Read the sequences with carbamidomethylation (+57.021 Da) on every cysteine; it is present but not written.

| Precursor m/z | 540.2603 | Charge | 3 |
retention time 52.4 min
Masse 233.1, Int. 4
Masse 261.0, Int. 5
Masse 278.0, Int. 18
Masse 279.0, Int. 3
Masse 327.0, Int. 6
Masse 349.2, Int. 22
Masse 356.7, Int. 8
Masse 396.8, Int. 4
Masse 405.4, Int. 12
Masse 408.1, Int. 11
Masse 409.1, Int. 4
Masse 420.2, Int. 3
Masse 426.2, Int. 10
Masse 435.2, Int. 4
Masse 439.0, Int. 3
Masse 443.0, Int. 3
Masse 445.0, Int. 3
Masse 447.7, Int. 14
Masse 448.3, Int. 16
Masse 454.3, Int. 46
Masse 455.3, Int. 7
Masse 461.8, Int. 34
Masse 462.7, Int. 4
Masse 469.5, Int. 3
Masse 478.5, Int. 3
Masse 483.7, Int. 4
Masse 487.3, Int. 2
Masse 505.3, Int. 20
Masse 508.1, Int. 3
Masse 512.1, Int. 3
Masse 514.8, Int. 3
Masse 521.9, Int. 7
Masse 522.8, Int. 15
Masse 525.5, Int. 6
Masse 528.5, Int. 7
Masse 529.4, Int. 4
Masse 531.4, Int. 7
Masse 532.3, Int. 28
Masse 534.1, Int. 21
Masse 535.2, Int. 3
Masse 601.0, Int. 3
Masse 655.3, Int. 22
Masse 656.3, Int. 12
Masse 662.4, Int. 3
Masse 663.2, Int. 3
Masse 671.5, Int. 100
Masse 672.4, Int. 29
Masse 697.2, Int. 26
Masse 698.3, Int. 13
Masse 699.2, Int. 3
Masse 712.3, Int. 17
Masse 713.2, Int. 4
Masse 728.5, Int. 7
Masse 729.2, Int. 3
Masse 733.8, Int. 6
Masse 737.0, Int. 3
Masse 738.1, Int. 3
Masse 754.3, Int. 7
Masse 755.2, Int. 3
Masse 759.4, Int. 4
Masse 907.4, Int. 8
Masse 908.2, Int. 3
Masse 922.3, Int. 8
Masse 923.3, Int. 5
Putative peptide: YNPHAEPLYNICK
Assignment confidence: 99%
Modified residues: only the fixed ones | Formula: C73H107N19O21S | Theoretical neutral mass: 1617.7610 Da | Mass error: -1.2 ppm | Bonds covered: 6 of 12 | Protein match: Uncharacterized protein (PMACD_LOCUS2905, A0A821NUR2) | Position in protein: 69-81 | Neutral mass: 1617.759 Da | Residues whose order the peaks leave open: Y1-N2, P3-H4, A5-E6, Y9-N10, I11-K13
Peak identities:
261.0,b2-17
278.0,b2
349.2,y5^2
356.7,b6^2
405.4,b7^2
420.2,y3
454.3,y7^2
461.8,b8^2
512.1,b4
671.5,y11^2
697.2,y5
698.3,y5 13C
712.3,b6
713.2,b6 13C
907.4,y7
908.2,y7 13C
922.3,b8
923.3,b8 13C

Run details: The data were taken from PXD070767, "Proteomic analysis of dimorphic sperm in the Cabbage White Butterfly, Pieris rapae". The sample was taken from Pieris rapae rapae. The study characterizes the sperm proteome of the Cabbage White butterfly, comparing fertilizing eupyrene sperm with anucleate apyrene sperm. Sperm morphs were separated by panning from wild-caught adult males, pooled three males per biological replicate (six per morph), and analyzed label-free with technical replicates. Sperm from ejaculatory duct separated by panning in PBS with protease inhibitor, pelleted; tryptic peptides on 50 cm PepMap C18, 240 min gradient, Orbitrap Fusion Lumos DDA positive mode, CID MS2; label-free quantification in Proteome Discoverer 2.4. Recorded for this sample: health: wild-caught adult male. Protease for the digest: trypsin. The spectra come from Orbitrap Fusion Lumos, and fragmentation was by CID. Fragment tolerance: 0.5 m/z.